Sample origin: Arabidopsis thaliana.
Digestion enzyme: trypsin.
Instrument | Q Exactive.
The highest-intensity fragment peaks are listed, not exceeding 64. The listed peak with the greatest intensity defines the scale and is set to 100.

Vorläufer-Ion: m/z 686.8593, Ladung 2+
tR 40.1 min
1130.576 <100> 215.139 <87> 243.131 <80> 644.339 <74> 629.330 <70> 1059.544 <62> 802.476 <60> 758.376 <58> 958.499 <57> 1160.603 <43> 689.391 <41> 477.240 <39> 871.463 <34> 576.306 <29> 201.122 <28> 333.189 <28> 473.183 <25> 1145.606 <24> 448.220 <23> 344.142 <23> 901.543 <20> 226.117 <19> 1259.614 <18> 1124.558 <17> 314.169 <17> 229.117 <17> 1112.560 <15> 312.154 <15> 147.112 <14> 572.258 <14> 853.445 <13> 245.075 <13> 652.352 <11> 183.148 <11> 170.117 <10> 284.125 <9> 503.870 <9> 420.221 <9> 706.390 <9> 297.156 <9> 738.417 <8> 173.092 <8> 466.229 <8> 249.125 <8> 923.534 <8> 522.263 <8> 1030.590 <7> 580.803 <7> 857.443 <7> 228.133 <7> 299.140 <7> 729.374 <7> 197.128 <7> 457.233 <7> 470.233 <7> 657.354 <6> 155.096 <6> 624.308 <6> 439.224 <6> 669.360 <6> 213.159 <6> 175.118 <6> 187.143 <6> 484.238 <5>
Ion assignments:
147.11 → y1 +K
333.19 → y2 +W
448.22 → y3 +D
644.34 → y5 +PV
758.38 → y6 +N
871.46 → y7 +L
958.50 → y8 +S
1059.54 → y9 +T
1130.58 → y10 +A
1259.61 → y11 +E
243.13 → b2 +LE
314.17 → b3 +A
729.37 → b7
853.45 → y7-H2O
1112.56 → y10-H2O
484.24 → b5-H2O
215.14 → a2
173.09 → AT internal
197.13 → PV internal
201.12 → SL internal
228.13 → LN internal
312.15 → PVD internal
Candidate sequences:
1. LEATSLNPVDWK [99%]
Modified residues: none
Chemical formula: C62H97N15O20
Theoretical neutral mass: 1371.7034 Da
Matched intensity: 53%
Bond coverage: 10 of 11
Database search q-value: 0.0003
Order taken from the database: P8-V9
Likely co-fragmented peptide: DIDEVILVGGSTR [z=2] - y1 175.12, b2 229.12, b3 344.14, y4 420.22, b4 473.18, y5 477.24, b5 572.26, y6 576.31, y7 689.39, y8 802.48, y9 901.54, y10 1030.59, y11 1145.61